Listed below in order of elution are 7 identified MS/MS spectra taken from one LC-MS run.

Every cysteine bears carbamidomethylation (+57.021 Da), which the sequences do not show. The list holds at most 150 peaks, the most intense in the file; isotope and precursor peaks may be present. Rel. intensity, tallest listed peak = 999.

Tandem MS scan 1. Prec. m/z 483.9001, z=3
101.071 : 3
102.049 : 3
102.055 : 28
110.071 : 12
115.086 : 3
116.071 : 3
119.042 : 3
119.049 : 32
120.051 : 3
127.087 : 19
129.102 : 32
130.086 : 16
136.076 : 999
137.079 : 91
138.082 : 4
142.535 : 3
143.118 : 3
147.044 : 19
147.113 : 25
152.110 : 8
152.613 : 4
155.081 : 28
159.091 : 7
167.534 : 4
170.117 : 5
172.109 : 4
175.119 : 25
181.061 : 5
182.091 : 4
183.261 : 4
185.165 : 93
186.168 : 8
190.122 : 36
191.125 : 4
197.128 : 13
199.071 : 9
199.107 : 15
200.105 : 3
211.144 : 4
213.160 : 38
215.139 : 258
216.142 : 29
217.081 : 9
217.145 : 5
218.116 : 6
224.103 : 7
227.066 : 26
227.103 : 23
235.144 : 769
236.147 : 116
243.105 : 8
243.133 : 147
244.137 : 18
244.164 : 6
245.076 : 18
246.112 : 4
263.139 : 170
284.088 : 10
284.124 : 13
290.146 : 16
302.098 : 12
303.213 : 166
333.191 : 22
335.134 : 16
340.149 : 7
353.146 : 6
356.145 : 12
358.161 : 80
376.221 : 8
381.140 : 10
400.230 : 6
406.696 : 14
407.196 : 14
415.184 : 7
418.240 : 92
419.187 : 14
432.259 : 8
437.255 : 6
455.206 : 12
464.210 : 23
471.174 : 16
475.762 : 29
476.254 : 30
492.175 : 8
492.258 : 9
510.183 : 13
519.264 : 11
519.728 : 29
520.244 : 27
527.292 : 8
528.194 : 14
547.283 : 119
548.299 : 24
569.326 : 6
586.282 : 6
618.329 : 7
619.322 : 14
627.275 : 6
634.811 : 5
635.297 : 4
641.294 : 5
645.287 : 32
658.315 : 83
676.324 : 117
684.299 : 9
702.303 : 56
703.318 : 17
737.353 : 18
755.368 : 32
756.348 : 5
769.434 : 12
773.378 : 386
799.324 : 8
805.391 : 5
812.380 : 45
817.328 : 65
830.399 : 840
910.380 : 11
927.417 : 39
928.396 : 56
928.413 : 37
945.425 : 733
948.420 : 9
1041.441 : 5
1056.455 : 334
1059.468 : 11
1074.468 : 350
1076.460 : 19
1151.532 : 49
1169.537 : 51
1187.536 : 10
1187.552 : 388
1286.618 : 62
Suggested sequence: YVLEDGPEEDRK
Estimated confidence: 99%
Peak assignments: 102.055 = immonium E | 127.087 = int(GP-CO) | 129.102 = y1-H2O | 130.086 = y1-NH3 | 136.076 = immonium Y | 137.079 = immonium Y iso1 | 138.082 = immonium Y iso2 | 147.113 = y1 | 152.110 = y2^2+ | 152.613 = y2^2+ iso1 | 155.081 = int(GP) | 185.165 = int(VL-CO) | 186.168 = int(VL-CO) iso1 | 199.107 = int(PE-CO) | 213.160 = int(VL) | 215.139 = int(LE-CO) | 216.142 = int(LE-CO) iso1 | 217.081 = int(ED-CO) | 217.145 = int(LE-CO) iso2 | 227.066 = int(ED-H2O) | 227.103 = int(PE) | 235.144 = a2 | 236.147 = a2 iso1 | 243.133 = int(LE) | 244.137 = int(LE) iso1 | 245.076 = int(ED) | 263.139 = b2 | 284.088 = int(EDG-H2O) | 284.124 = int(GPE) | 302.098 = int(EDG) | 303.213 = y2 | 340.149 = int(LED-H2O) | 356.145 = int(PEE) | 358.161 = int(LED) | 376.221 = b3 | 400.230 = y3-H2O | 406.696 = y7-H2O^2+ | 407.196 = y7-H2O^2+ iso1 | 415.184 = int(LEDG) | 418.240 = y3 | 464.210 = y8-H2O^2+ | 471.174 = int(PEED) | 547.283 = y4 | 627.275 = int(PEEDR) | 634.811 = y11-H2O^2+ | 635.297 = y11-NH3^2+ | 658.315 = y5-H2O | 676.324 = y5 | 755.368 = y6-H2O | 756.348 = b7-H2O | 773.378 = y6 | 830.399 = y7 | 927.417 = y8-H2O | 928.396 = y8-NH3 | 928.413 = y8-H2O iso1 | 945.425 = y8 | 1056.455 = y9-H2O | 1074.468 = y9 | 1169.537 = y10-H2O | 1187.552 = y10 | 1286.618 = y11

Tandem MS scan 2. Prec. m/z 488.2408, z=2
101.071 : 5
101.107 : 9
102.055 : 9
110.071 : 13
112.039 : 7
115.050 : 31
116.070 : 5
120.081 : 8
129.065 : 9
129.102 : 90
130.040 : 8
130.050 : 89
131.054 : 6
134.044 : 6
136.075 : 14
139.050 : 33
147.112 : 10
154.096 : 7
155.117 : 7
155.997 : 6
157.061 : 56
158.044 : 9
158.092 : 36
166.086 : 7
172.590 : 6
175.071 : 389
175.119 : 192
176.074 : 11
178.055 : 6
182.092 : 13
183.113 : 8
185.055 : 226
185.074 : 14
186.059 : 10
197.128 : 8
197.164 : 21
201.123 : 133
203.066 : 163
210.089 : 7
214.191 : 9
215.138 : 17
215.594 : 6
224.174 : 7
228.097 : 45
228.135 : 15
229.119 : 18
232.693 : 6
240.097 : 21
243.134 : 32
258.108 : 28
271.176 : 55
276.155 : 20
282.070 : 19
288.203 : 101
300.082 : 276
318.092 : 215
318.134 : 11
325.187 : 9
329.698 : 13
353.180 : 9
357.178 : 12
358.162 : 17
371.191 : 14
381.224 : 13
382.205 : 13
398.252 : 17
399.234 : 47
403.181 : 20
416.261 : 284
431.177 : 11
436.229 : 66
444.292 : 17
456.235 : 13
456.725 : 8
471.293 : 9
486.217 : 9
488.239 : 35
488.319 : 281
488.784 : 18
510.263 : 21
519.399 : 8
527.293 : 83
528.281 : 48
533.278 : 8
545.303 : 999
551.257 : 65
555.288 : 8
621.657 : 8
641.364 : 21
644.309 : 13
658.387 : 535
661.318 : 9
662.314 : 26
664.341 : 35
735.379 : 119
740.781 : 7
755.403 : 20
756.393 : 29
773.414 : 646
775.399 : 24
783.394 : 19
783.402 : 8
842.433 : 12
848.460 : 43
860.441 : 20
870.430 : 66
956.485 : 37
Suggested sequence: DSDIEQLR
Estimated confidence: 99%
Peak assignments: 101.071 = immonium Q | 102.055 = immonium E | 158.092 = y1-NH3 | 175.071 = a2 | 175.119 = y1 | 176.074 = a2 iso1 | 185.055 = b2-H2O | 186.059 = b2-H2O iso1 | 201.123 = int(DI-CO) | 203.066 = b2 | 215.138 = int(IE-CO) | 229.119 = int(DI) | 240.097 = int(EQ-H2O) | 243.134 = int(IE) | 258.108 = int(EQ) | 271.176 = y2-NH3 | 288.203 = y2 | 300.082 = b3-H2O | 318.092 = b3 | 329.698 = y5^2+ | 353.180 = int(IEQ-H2O) | 358.162 = int(DIE) | 371.191 = int(IEQ) | 398.252 = y3-H2O | 399.234 = y3-NH3 | 403.181 = a4 | 416.261 = y3 | 431.177 = b4 | 486.217 = int(DIEQ) | 488.239 = parent^2+ | 527.293 = y4-H2O | 528.281 = y4-NH3 | 545.303 = y4 | 641.364 = y5-NH3 | 658.387 = y5 | 755.403 = y6-H2O | 756.393 = y6-NH3 | 773.414 = y6 | 842.433 = y7-H2O | 860.441 = y7

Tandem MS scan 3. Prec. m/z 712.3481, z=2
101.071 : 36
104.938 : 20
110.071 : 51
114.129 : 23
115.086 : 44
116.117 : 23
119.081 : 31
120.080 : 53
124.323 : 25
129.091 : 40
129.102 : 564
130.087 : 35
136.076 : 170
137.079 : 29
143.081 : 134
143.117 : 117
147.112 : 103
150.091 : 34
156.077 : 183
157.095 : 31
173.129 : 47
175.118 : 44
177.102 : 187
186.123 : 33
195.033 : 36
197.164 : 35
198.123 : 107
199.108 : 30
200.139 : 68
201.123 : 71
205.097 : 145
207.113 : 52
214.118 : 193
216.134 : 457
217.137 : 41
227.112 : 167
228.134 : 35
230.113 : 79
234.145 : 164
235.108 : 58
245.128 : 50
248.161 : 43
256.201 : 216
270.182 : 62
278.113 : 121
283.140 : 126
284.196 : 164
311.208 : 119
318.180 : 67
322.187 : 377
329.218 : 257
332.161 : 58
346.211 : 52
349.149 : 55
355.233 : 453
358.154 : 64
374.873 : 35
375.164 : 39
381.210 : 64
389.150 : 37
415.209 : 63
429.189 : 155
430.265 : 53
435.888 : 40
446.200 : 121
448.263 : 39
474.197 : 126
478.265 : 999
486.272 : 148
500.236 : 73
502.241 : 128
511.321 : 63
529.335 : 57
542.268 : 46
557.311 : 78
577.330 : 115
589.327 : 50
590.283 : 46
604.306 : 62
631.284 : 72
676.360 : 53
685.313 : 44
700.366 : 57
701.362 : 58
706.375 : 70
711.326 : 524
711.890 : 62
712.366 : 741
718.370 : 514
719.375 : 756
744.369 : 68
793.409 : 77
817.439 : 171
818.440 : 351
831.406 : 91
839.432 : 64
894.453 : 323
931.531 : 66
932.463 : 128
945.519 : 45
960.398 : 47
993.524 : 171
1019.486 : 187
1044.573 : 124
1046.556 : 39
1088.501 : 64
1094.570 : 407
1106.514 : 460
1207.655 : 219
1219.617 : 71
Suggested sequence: GFISSTSLESHMK
Estimated confidence: 99%
Peak assignments: 110.071 = immonium H | 120.080 = immonium F | 129.102 = y1-H2O | 130.087 = y1-NH3 | 147.112 = y1 | 177.102 = a2 | 205.097 = b2 | 318.180 = b3 | 415.209 = y3 | 502.241 = y4 | 631.284 = y5 | 744.369 = y6 | 793.409 = b8 | 831.406 = y7 | 932.463 = y8 | 1019.486 = y9 | 1088.501 = y10-H2O | 1106.514 = y10 | 1219.617 = y11

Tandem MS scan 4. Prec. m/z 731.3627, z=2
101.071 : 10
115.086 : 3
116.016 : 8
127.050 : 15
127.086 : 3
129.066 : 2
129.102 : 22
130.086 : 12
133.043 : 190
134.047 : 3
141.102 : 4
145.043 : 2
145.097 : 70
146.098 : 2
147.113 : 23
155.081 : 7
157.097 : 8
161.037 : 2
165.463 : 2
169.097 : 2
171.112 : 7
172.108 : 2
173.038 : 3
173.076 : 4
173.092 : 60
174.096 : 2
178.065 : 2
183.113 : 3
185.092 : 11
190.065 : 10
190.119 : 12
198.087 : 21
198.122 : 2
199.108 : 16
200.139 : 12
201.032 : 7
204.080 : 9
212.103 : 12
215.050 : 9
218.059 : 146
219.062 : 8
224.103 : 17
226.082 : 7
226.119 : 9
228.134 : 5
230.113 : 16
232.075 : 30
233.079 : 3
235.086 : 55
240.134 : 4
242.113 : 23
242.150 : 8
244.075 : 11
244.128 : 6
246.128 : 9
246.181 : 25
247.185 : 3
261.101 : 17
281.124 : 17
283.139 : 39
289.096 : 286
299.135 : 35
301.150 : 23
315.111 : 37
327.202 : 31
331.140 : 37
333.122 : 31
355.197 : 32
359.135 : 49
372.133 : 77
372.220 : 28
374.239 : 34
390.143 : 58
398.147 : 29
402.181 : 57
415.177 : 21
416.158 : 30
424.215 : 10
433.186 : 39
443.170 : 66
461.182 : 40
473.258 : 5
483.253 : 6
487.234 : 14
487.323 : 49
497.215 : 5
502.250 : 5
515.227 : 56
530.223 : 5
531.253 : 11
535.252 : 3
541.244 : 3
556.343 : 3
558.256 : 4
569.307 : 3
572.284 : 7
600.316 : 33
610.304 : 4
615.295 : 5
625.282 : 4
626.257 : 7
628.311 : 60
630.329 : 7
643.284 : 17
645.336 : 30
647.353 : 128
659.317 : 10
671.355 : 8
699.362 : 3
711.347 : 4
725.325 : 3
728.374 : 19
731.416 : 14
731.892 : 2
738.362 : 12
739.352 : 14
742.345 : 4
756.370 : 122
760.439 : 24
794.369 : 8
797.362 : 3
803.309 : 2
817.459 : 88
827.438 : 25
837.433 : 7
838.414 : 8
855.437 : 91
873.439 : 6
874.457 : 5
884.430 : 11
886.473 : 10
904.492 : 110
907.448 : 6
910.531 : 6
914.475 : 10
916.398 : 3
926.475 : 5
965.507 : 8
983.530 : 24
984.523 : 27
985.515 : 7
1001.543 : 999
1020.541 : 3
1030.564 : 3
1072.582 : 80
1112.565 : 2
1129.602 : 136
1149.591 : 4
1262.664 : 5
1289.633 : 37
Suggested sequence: TACGAPSGICLQVK
Estimated confidence: 99%
Peak assignments: 101.071 = immonium Q | 129.066 = int(GA) | 129.102 = y1-H2O | 130.086 = y1-NH3 | 133.043 = immonium C(cam) | 134.047 = immonium C(cam) iso1 | 141.102 = int(AP-CO) | 145.097 = a2 | 146.098 = a2 iso1 | 147.113 = y1 | 155.081 = b2-H2O | 157.097 = int(PS-CO) | 169.097 = int(AP) | 171.112 = int(GI) | 173.092 = b2 | 174.096 = b2 iso1 | 185.092 = int(PS) | 190.065 = int(CG-CO) | 200.139 = int(QV-CO) | 204.080 = int(AC-CO) | 218.059 = int(CG) | 219.062 = int(CG) iso1 | 224.103 = int(PSG-H2O) | 226.119 = int(GAP) | 228.134 = int(QV) | 232.075 = int(AC) | 233.079 = int(AC) iso1 | 242.113 = int(PSG) | 242.150 = int(LQ) | 246.181 = y2 | 247.185 = y2 iso1 | 289.096 = int(ACG) | 315.111 = b3-H2O | 333.122 = b3 | 355.197 = int(PSGI) | 372.133 = b4-H2O | 374.239 = y3 | 390.143 = b4 | 402.181 = int(CLQ) | 433.186 = a5 | 443.170 = b5-H2O | 461.182 = b5 | 487.323 = y4 | 515.227 = int(PSGIC) | 628.311 = int(PSGICL) | 630.329 = y5-NH3 | 647.353 = y5 | 760.439 = y6 | 797.362 = b9-H2O | 817.459 = y7 | 886.473 = y8-H2O | 904.492 = y8 | 983.530 = y9-H2O | 984.523 = y9-NH3 | 1001.543 = y9 | 1072.582 = y10 | 1112.565 = y11-NH3 | 1129.602 = y11 | 1289.633 = y12

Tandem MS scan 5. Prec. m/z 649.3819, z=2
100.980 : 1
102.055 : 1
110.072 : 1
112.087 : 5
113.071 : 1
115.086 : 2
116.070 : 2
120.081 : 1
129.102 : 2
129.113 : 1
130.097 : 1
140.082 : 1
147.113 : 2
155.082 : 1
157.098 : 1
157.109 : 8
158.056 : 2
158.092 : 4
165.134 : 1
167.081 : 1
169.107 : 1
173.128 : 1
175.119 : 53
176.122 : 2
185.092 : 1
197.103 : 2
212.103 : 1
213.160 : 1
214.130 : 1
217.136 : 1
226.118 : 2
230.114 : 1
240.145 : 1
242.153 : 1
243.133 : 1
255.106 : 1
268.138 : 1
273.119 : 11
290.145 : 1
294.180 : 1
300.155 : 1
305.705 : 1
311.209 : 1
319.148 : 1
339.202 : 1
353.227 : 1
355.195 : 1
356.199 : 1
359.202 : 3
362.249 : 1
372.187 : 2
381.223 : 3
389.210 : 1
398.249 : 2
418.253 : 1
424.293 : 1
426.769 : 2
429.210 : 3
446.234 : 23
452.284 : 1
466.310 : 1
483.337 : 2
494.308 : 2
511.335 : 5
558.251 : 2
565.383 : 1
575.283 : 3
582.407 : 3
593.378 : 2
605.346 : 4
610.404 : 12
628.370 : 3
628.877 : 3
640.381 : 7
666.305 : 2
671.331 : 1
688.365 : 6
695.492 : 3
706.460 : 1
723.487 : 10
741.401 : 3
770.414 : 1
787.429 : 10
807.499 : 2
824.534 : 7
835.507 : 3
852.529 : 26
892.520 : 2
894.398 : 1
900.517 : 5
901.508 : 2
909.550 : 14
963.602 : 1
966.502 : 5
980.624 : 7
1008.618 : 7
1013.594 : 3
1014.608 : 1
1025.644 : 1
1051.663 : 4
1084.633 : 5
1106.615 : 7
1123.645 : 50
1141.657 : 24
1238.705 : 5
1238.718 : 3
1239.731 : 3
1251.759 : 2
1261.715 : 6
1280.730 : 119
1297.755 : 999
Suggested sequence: RGALIVLEGVDR
Estimated confidence: 99%
Peak assignments: 102.055 = immonium E | 112.087 = immonium R-NH3 | 129.113 = a1 | 157.109 = y1-H2O | 158.092 = y1-NH3 | 175.119 = y1 | 176.122 = y1 iso1 | 197.103 = b2-NH3 | 214.130 = b2 | 268.138 = b3-NH3 | 273.119 = y2-NH3 | 290.145 = y2 | 305.705 = b6^2+ | 362.249 = b7^2+ | 372.187 = y3-NH3 | 381.223 = b4-NH3 | 389.210 = y3 | 398.249 = b4 | 418.253 = b8-NH3^2+ | 426.769 = b8^2+ | 429.210 = y4-NH3 | 446.234 = y4 | 483.337 = a5 | 494.308 = b5-NH3 | 511.335 = b5 | 558.251 = y5-NH3 | 575.283 = y5 | 582.407 = a6 | 593.378 = b6-NH3 | 610.404 = b6 | 640.381 = parent-H2O^2+ | 671.331 = y6-NH3 | 688.365 = y6 | 695.492 = a7 | 706.460 = b7-NH3 | 723.487 = b7 | 787.429 = y7 | 824.534 = a8 | 835.507 = b8-NH3 | 852.529 = b8 | 892.520 = b9-NH3 | 900.517 = y8 | 909.550 = b9 | 980.624 = a10 | 1008.618 = b10 | 1013.594 = y9 | 1084.633 = y10 | 1106.615 = b11-NH3 | 1123.645 = b11 | 1141.657 = y11 | 1297.755 = parent

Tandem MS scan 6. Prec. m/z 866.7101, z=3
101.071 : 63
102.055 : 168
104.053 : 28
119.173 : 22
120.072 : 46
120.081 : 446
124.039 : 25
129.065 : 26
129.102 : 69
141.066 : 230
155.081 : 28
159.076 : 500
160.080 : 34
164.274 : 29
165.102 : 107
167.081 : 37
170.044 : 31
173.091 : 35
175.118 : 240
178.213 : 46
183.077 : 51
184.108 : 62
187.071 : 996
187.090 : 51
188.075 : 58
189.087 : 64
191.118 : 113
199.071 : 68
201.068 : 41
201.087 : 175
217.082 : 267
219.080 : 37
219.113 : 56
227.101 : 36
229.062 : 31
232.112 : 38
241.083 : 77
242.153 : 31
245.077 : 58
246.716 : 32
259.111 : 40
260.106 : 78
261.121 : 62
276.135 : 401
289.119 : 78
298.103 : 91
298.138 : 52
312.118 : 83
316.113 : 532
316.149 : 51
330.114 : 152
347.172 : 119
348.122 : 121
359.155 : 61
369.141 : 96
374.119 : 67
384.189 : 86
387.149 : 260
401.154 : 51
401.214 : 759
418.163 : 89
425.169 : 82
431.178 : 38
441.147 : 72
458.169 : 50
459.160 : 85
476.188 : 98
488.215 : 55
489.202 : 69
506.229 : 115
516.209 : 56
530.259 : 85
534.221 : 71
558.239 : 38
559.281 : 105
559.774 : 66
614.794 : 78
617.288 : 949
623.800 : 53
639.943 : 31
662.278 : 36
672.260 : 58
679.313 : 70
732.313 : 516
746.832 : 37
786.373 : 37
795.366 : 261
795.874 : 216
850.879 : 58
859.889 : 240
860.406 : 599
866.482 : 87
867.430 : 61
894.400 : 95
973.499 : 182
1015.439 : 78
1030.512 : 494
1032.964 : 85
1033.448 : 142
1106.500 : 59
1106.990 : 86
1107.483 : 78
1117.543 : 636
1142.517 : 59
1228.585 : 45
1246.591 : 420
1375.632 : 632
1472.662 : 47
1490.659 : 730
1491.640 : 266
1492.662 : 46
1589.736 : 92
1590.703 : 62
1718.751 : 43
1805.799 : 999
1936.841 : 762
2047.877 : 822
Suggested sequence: GEEAFQMSEVDEESGLKDSEPER
Estimated confidence: 99%
Peak assignments: 101.071 = immonium Q | 102.055 = immonium E | 104.053 = immonium M | 120.081 = immonium F | 159.076 = a2 | 160.080 = a2 iso1 | 173.091 = int(EA-CO) | 175.118 = y1 | 183.077 = int(EA-H2O) | 187.071 = b2 | 188.075 = b2 iso1 | 189.087 = int(SE-CO) | 191.118 = int(AF-CO) | 199.071 = int(SE-H2O) | 201.068 = int(MS-H2O) | 201.087 = int(EA) | 217.082 = int(SE) | 219.080 = int(MS) | 219.113 = int(AF) | 227.101 = int(EP) | 232.112 = int(QM-CO) | 245.077 = int(DE) | 260.106 = int(QM) | 276.135 = int(FQ) | 298.103 = b3-H2O | 298.138 = int(SEV-H2O) | 316.113 = b3 | 316.149 = int(SEV) | 330.114 = int(MSE-H2O) | 347.172 = int(AFQ) | 348.122 = int(MSE) | 359.155 = a4 | 369.141 = b4-H2O | 374.119 = int(DEE) | 384.189 = y3-NH3 | 387.149 = b4 | 401.214 = y3 | 431.178 = int(SEVD) | 516.209 = b5-H2O | 530.259 = y4 | 534.221 = b5 | 559.281 = y10^2+ | 614.794 = y11-H2O^2+ | 617.288 = y5 | 623.800 = y11^2+ | 662.278 = b6 | 679.313 = y12-H2O^2+ | 732.313 = y6 | 786.373 = y14-H2O^2+ | 795.366 = y14^2+ | 795.874 = y14^2+ iso1 | 850.879 = y15-H2O^2+ | 859.889 = y15^2+ | 860.406 = y7 | 894.400 = y16-H2O^2+ | 973.499 = y8 | 1030.512 = y9 | 1032.964 = y18^2+ | 1106.500 = y19^2+ | 1117.543 = y10 | 1228.585 = y11-H2O | 1246.591 = y11 | 1375.632 = y12 | 1472.662 = y13-H2O | 1490.659 = y13 | 1589.736 = y14 | 1718.751 = y15 | 1805.799 = y16 | 1936.841 = y17 | 2047.877 = y18-NH3

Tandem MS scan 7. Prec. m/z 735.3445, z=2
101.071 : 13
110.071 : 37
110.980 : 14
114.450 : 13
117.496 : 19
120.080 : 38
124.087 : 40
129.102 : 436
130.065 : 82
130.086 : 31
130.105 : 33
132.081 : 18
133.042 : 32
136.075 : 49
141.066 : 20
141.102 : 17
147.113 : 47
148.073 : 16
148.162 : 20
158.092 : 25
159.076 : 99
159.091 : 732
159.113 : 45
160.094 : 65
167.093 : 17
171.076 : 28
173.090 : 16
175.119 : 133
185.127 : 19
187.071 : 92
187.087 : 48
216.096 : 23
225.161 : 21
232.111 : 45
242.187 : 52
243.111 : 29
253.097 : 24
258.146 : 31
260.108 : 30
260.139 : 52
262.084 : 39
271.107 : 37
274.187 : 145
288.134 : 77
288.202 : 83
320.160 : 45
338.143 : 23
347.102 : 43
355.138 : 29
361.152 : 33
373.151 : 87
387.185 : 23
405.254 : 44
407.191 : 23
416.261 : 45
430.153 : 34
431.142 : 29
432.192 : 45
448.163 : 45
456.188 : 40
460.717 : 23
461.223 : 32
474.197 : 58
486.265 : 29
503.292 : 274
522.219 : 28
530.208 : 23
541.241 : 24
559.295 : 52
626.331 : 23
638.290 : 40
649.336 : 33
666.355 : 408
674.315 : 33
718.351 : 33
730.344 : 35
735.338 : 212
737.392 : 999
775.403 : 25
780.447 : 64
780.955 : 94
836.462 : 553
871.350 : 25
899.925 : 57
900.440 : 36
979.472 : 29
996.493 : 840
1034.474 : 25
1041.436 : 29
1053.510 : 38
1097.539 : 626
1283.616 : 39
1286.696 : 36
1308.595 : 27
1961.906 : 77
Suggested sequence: GEWTCVAYSQLR
Estimated confidence: 99%
Peak assignments: 101.071 = immonium Q | 133.042 = immonium C(cam) | 136.075 = immonium Y | 158.092 = y1-NH3 | 159.076 = a2 | 159.091 = immonium W | 160.094 = immonium W iso1 | 175.119 = y1 | 187.071 = b2 | 216.096 = int(SQ) | 232.111 = int(CV-CO) | 260.108 = int(CV) | 260.139 = int(WT-CO) | 262.084 = int(TC) | 288.134 = int(WT) | 288.202 = y2 | 355.138 = b3-H2O | 361.152 = int(TCV) | 373.151 = b3 | 416.261 = y3 | 430.153 = int(WTC-H2O) | 432.192 = int(TCVA) | 448.163 = int(WTC) | 456.188 = b4-H2O | 474.197 = b4 | 486.265 = y4-NH3 | 503.292 = y4 | 666.355 = y5 | 737.392 = y6 | 836.462 = y7 | 979.472 = y8-NH3 | 996.493 = y8 | 1097.539 = y9 | 1283.616 = y10

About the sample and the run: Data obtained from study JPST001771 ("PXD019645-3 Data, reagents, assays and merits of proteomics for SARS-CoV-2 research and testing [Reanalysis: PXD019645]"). Conditions of this sample: material: cells. The peptides come from proteins digested with trypsin. These spectra were measured on Orbitrap Fusion Lumos.